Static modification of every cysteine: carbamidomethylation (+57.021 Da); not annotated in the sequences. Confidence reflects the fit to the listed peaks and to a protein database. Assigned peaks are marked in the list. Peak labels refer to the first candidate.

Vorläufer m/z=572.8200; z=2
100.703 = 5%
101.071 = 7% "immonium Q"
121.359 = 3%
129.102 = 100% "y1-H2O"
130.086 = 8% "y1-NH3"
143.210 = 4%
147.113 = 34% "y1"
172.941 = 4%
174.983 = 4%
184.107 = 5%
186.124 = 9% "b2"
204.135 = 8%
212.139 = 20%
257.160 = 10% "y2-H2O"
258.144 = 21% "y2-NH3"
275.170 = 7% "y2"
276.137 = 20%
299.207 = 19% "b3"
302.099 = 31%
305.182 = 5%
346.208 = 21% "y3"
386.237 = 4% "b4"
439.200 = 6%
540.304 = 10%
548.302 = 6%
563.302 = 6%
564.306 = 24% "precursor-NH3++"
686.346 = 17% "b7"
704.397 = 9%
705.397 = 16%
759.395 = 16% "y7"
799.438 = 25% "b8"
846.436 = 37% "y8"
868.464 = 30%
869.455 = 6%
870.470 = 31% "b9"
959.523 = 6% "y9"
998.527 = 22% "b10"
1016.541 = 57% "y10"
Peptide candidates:
- KGISGENIAQK (prob. 99%)
Mods: none
Formula: C48H85N15O17
Error: +0.6 ppm
Share of listed intensity explained: 71%
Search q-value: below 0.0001
Source protein: 3-hydroxy-3-methylglutaryl coenzyme A reductase (BSQ49_02330, A0A3Q8CY33)
Residues: 229-239
Taxon: Liquorilactobacillus hordei
Neutral mass: 1143.625 Da
Residues whose order the peaks leave open: G5-N7
Looks chimeric with: M[Oxidation]KYGVTAATGK/2 at m/z 571.80, with y2 204.135, b2 276.137, y3 305.182, b3 439.200, y6 548.302, y8 704.397

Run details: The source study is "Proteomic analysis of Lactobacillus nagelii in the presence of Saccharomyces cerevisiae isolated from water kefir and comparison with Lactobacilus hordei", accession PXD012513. Cultures TCA-precipitated, acetone washed, urea lysis with glass-bead disruption, DTT reduction, chloroacetamide alkylation, trypsin digestion, C18 desalting; nanoLC C18 120 min gradient on Q Exactive HF, data-dependent HCD, label-free. Cleaved with trypsin. Setup: Q Exactive HF, HCD.